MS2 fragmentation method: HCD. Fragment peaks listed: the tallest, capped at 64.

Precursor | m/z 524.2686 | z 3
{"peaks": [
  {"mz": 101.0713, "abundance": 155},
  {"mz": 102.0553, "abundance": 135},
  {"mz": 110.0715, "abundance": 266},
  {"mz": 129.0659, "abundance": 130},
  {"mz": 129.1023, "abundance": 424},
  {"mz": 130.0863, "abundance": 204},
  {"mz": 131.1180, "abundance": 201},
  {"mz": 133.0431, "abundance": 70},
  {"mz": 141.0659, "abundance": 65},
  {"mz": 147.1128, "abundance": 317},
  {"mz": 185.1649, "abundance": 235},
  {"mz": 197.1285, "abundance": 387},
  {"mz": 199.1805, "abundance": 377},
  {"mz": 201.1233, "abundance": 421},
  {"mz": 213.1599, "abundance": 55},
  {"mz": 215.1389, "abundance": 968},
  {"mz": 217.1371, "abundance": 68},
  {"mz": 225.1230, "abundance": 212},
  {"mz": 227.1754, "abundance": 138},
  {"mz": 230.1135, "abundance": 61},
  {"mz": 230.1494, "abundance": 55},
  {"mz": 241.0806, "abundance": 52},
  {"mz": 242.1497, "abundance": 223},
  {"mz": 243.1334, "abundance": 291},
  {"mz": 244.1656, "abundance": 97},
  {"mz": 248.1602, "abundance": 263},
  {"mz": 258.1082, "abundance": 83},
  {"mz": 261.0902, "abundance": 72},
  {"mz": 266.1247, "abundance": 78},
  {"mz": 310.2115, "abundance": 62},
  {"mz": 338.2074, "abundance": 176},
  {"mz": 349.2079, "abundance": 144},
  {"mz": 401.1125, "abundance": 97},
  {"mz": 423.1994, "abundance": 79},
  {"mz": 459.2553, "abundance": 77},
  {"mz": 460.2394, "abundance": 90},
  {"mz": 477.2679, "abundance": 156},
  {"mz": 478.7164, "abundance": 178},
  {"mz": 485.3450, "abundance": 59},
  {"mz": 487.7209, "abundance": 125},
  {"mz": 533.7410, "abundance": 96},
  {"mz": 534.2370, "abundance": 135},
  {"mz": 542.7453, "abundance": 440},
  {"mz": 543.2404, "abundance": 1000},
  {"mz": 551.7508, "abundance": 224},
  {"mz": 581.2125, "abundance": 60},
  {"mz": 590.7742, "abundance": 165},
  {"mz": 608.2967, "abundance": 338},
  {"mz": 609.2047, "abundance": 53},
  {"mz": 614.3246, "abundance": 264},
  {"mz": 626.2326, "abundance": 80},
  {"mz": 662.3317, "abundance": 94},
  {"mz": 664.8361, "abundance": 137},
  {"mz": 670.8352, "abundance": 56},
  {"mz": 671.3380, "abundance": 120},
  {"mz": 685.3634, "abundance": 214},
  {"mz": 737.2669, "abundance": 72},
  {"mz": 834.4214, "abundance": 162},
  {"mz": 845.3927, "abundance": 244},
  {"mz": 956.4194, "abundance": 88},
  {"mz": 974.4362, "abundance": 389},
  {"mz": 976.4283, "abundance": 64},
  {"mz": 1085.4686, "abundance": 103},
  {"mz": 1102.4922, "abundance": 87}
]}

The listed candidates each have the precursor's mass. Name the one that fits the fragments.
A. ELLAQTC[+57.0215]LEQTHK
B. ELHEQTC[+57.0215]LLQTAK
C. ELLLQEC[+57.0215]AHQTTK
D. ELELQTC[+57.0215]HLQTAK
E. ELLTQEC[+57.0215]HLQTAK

C

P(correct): 99%
Ions assigned: y1 147.1128, y2 248.1602, y3 349.2079, y4 477.2679, y5 614.3246, y6 685.3634, y7 845.3927, y7 2+ 423.1994, y8 974.4362, y8 2+ 487.7209, y9 1102.4922, y9 2+ 551.7508, y10 2+ 608.2967, y11 2+ 664.8361, b2 243.1334, y1-H2O 129.1023, y1-NH3 130.0863, y2-H2O 230.1494, y4-H2O 459.2553, y4-NH3 460.2394, y8-H2O 956.4194, y8-H2O 2+ 478.7164, y9-NH3 1085.4686, y9-H2O 2+ 542.7453, y9-NH3 2+ 543.2404, b2-H2O 225.1230, b3-H2O 338.2074, a1 102.0553, a2 215.1389, int. LL-CO 199.1805, int. LL 227.1754, int. QT 230.1135, int. LQ 242.1497, int. QE 258.1082, int. HQ 266.1247, immonium Q 101.0713, immonium H 110.0715, immonium C(cam) 133.0431